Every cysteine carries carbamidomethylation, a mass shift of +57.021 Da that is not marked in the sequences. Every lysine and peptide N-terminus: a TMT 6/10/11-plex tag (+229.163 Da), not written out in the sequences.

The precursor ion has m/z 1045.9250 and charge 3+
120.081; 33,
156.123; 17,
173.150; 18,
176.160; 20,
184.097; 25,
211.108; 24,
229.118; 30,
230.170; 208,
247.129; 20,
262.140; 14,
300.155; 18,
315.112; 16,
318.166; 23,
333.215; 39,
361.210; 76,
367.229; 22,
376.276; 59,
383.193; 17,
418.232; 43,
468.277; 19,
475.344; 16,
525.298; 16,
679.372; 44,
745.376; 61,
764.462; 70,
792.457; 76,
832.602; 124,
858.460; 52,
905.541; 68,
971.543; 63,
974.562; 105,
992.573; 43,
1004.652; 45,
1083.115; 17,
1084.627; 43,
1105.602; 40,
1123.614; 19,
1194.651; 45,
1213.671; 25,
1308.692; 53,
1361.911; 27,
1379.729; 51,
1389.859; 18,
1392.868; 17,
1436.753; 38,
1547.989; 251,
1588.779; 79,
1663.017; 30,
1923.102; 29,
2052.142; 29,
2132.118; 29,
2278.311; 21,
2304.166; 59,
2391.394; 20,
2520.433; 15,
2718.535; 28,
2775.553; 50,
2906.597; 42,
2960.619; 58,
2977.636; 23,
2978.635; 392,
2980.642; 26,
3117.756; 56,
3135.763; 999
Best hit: MGPTELLIEMEDWKGDKVK 99%
Explained intensity: 61%
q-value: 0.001
Organism: Homo sapiens
Observed mass: 3134.753 Da
Labelled peaks: cleaved tag (230.170) | a1+ (333.215) | b1+ (361.210) | y1+ (376.276) | b2+ (418.232) | y2+ (475.344) | b5+ (745.376) | y3+ (832.602) | b6+ (858.460) | b7+ (971.543) | y5+ (1004.652) | y12++ (1083.115) | b8+ (1084.627) | b9+ (1213.671) | y6+ (1361.911) | y7+ (1547.989) | b12+ (1588.779) | y8+ (1663.017) | y10+ (1923.102) | y11+ (2052.142) | b14+ (2132.118) | y13+ (2278.311) | b16+ (2304.166) | y14+ (2391.394) | y15+ (2520.433) | y17+ (2718.535) | y18+ (2775.553) | prec+ (3135.763)

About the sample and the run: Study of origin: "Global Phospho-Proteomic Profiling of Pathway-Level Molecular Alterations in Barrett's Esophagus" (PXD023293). The sample analysed here came from Homo sapiens. Sample conditions: material: esophageal biopsy; multiplexed: Barrett's esophagus, paired adjacent normal and non-Barrett's control biopsies. The enzyme used for digestion was trypsin. Run on Q Exactive HF-X. Peaks come from MaxQuant's processed lists, in which most multiply charged fragments are given as 1+.